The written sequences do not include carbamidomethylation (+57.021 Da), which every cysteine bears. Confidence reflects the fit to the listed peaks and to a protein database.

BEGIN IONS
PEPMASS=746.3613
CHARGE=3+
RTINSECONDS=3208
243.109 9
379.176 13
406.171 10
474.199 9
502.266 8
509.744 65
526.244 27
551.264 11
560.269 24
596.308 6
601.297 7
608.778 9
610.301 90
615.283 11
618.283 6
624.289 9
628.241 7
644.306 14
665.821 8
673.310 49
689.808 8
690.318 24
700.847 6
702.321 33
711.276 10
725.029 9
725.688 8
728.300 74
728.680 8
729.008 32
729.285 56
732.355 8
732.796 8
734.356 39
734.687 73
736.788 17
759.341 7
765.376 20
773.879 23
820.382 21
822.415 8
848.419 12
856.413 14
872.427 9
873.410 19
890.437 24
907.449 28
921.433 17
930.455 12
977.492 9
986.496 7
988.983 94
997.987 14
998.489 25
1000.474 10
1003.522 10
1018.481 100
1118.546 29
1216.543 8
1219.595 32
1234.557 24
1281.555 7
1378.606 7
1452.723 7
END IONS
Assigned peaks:
379.176,y3
526.244,y4
673.310,y5
820.382,y6
921.433,y7
1018.481,y8
509.744,y8++
560.269,y9++
1234.557,y10
997.987,y17++
243.109,b2
406.171,b3
690.318,b6
890.437,b8
1003.522,b9
1118.546,b10
1219.595,b11
1000.474,y8-H2O
551.264,y9-H2O++
1216.543,y10-H2O
608.778,y10-H2O++
765.376,y13-H2O++
822.415,y14-NH3++
907.449,y16-H2O++
988.983,y17-H2O++
759.341,b7-H2O
872.427,b8-H2O
873.410,b8-NH3
986.496,b9-NH3
725.029,precursor-CH4SO+++
998.489,y17++ isotope
Putative IDs:
1. NQYGNLSLLDTPTFFFGM[Oxidation]R (0.99)
Molecular formula: C102H149N25O30S
Precursor error: -0.1 ppm
Backbone bonds with an ion: 12 of 18
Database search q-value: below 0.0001
Source protein: Pyruvate carboxylase (pycA, A0A0H3JRU9)
Protein positions: 993-1011
Measured neutral mass: 2236.062 Da

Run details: Derived from Staphylococcus aureus. Sample details: strain: USA300 JE2; material: cells; medium: tryptic soy agar with 100 mM MgCl2; time: 24 h growth; extract: streptavidin enrichment of probe-labelled proteins. Peptides were produced with trypsin as the protease. Acquired on LTQ Orbitrap with CID.